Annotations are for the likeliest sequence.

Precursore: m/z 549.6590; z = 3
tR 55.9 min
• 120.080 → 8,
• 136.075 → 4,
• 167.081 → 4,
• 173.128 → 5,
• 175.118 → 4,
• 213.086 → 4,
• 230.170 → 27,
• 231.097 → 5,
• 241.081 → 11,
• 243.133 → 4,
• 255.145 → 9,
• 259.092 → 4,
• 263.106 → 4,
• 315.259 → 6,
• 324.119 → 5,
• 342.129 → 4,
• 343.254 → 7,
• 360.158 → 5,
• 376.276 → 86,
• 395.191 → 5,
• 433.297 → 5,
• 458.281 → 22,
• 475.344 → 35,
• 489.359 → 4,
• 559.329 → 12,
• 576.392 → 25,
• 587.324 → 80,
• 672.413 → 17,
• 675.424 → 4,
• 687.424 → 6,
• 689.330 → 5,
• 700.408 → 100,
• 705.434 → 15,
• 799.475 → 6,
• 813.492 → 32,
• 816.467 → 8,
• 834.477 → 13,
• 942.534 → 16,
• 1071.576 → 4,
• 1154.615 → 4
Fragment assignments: 376.276 [y1] | 475.344 [y2] | 576.392 [y3] | 705.434 [y4] | 834.477 [y5] | 343.254 [b1] | 458.281 [b2] | 587.324 [b3] | 700.408 [b4] | 813.492 [b5] | 942.534 [b6] | 1071.576 [b7] | 687.424 [y4-H2O] | 816.467 [y5-H2O] | 1154.615 [b8-H2O] | 315.259 [a1] | 559.329 [a3] | 672.413 [a4] | 213.086 [ET-H2O internal] | 231.097 [ET internal] | 241.081 [EE-H2O internal] | 243.133 [EL internal] | 259.092 [EE internal] | 230.170 [whole tag]
Best hit: [TMT6plex]-IDELIEETVK[TMT6plex]
Confidence: 99%
Monoisotopic mass: 1645.9544 Da; Explained intensity: 87%; Bonds covered: 9 of 9; Source protein: Calcium-dependent secretion activator 1 (Cadps, Q62717); Position in protein: 1102-1111; Observed mass: 1645.955 Da

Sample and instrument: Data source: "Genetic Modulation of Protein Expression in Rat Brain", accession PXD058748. Source organism: Rattus norvegicus. The sample: material: whole brain. The protease used was trypsin. Recorded with HCD fragmentation (instrument: Orbitrap Fusion).